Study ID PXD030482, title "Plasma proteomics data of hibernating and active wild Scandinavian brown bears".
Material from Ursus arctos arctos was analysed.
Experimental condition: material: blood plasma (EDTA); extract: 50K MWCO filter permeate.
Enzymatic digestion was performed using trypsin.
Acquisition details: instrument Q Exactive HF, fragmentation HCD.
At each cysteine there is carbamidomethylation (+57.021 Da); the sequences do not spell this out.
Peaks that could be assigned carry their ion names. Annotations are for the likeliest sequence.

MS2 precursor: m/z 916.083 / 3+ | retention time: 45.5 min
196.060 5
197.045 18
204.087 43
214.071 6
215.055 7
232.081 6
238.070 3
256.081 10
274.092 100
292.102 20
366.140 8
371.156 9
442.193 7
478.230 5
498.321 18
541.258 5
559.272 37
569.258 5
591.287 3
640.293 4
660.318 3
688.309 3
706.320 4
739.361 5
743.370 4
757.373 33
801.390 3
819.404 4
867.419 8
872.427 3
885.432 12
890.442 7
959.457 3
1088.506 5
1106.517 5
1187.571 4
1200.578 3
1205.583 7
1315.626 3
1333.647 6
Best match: no confident match